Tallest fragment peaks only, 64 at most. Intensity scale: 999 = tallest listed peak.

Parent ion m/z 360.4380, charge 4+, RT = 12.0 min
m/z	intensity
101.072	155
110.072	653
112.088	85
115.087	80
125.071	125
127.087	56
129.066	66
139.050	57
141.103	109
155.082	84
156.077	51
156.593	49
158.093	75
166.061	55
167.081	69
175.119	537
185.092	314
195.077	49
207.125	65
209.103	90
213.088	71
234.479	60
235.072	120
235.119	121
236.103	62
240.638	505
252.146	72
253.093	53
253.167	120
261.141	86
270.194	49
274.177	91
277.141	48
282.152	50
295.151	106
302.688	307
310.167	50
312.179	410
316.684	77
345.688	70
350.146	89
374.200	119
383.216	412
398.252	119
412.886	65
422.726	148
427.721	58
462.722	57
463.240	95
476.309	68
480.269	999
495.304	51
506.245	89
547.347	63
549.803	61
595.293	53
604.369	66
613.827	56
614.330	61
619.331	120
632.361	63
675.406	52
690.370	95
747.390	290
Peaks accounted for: 175.119 y1 +R, 312.179 y2 +H, 156.593 y2²⁺, 383.216 y3 +A, 480.269 y4 +P, 240.638 y4²⁺, 595.293 y5 +D, 277.141 y7³⁺ +PH, 549.803 y9²⁺ +LR, 613.827 y11²⁺ +GA, 213.088 b2 +DP, 422.726 b8²⁺, 282.152 b8³⁺, 158.093 y1-NH3, 295.151 y2-NH3, 463.240 y4-NH3, 195.077 b2-H2O, 185.092 a2, 101.072 int. GA-CO, 127.087 int. PG-CO, 129.066 int. GA, 155.082 int. PG, 207.125 int. PH-CO, 209.103 int. AH, 235.119 int. PH, 253.093 int. HD, 270.194 int. LR, 350.146 int. PHD, 398.252 int. GALR, 495.304 int. PGALR, 506.245 int. RPHD, 110.072 imm. H, 112.088 imm. R-NH3, 614.330 y11²⁺ iso1
Best match: DPGALRPHDPAHR
How sure: 99%
Error: +0.2 ppm
Explained intensity: 68%
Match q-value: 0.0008
Protein's organism: Homo sapiens
Measured neutral mass: 1437.723 Da
Order taken from the database: D1-P2, G3-A4, L5-R6, P7-H8

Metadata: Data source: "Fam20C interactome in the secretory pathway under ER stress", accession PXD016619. This sample is of Homo sapiens origin. Conditions of this sample: strain: HepG2; material: cells; genotype: FLAG-tagged Fam20C overexpression; extract: anti-FLAG immunoprecipitation, in-gel digest. The proteins underwent trypsin digestion. The measurements used Q Exactive as the mass spectrometer and HCD for fragmentation.